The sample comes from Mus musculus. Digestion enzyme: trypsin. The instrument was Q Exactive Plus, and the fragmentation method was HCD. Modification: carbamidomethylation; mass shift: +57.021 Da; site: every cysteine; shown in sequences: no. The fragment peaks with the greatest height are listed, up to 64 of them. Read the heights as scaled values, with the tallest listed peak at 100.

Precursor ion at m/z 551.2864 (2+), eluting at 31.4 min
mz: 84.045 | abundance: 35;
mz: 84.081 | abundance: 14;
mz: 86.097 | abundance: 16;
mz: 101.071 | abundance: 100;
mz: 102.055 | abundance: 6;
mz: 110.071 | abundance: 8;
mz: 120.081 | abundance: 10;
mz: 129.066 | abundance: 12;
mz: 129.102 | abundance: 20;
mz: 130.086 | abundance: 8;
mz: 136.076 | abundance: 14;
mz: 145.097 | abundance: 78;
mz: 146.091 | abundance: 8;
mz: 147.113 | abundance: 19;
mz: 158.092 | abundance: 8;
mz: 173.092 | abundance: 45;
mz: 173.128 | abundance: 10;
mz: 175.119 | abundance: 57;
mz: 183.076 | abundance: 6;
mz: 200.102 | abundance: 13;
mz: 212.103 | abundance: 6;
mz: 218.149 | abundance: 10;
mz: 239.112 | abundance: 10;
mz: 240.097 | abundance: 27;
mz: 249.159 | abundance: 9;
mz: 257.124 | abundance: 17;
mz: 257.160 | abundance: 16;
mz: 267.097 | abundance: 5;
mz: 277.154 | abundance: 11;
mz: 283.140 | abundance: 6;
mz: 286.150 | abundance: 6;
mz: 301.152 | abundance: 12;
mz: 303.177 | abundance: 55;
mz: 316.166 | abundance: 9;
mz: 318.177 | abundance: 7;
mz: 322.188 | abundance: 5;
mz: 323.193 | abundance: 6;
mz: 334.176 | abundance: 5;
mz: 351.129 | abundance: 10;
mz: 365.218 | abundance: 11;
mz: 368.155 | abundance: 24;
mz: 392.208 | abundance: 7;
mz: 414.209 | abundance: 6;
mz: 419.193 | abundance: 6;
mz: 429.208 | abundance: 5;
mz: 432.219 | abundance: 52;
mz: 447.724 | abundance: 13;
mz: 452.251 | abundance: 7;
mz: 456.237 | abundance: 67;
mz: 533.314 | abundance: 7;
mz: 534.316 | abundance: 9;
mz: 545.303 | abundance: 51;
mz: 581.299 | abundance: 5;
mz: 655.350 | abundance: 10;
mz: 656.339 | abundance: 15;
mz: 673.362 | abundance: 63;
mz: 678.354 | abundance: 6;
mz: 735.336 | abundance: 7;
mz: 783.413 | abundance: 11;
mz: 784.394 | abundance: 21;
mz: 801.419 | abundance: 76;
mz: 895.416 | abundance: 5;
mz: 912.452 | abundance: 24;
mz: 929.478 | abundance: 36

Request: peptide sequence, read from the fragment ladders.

With m/z 551.2864 and charge 2+, the precursor has a neutral mass of 1100.558 Da.

y ladder from the C-terminus, baseline water + proton = 19.018:
y1 175.119: +156.101 = R
y2 303.177: +128.058 = Q
y3 432.219: +129.042 = E
y4 545.303: +113.084 = L/I
y5 673.362: +128.059 = Q
y6 801.419: +128.057 = Q
y7 929.478: +128.059 = Q
The gap from the last y ion to the whole peptide (MH+) is 172.09, which corresponds to a gap that may be A + T (this step gives no order)

b ions in order from the N-terminus, measured from a proton (1.007):
b2 173.092: +172.085 = a gap that may be A + T (this step gives no order)
b3 301.152: +128.060 = Q
b4 429.208: +128.056 = Q

Reading, N- to C-terminus: (172.085 Da)QQQLEQR (unresolved stretches are given as masses). Mass does not tell L from I, so L stands for either.

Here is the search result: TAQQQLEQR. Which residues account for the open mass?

172.085 Da is TA, whose residues add up to 172.085.
The peptide's calculated mass is 1100.557 Da.

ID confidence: 99%
Marked peaks: 84.045 E-H2O immonium | 86.097 L/I immonium | 101.071 Q immonium | 102.055 E immonium | 145.097 a2+ | 158.092 y1-NH3+ | 173.092 b2+ | 175.119 y1+ | 200.102 internal AQ | 257.124 internal QQ | 283.140 b3-H2O+ | 286.150 y2-NH3+ | 301.152 b3+ | 303.177 y2+ | 392.208 y6-H2O++ | 414.209 y3-H2O+ | 429.208 b4+ | 432.219 y3+ | 456.237 y7-H2O++ | 545.303 y4+ | 655.350 y5-H2O+ | 656.339 y5-NH3+ | 673.362 y5+ | 783.413 y6-H2O+ | 784.394 y6-NH3+ | 801.419 y6+ | 912.452 y7-NH3+ | 929.478 y7+